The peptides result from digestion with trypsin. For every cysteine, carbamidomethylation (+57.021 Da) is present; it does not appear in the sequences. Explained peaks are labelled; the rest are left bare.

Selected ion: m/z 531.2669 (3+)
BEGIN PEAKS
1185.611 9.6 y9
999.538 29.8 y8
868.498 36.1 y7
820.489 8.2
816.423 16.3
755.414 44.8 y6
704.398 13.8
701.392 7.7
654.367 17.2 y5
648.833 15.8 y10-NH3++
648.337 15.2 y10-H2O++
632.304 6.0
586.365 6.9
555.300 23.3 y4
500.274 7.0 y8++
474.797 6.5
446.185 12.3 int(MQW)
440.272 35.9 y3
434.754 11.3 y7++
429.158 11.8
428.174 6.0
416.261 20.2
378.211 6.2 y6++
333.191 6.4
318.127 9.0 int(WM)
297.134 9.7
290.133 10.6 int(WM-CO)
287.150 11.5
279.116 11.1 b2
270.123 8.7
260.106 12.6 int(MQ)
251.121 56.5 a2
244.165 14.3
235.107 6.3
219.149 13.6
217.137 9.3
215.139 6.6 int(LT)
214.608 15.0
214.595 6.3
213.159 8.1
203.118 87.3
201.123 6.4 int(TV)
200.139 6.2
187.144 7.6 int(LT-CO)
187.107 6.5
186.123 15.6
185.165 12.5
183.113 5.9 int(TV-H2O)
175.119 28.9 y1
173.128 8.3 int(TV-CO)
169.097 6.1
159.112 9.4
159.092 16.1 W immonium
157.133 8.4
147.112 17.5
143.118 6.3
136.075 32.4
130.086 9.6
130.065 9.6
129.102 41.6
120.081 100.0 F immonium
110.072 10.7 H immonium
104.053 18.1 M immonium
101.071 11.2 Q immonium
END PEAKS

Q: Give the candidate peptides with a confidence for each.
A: FMQWMLTVDHKR
Est. probability: 99%

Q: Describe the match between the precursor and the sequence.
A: Taking 531.2673 as the calculated m/z, the error equals -0.7 ppm.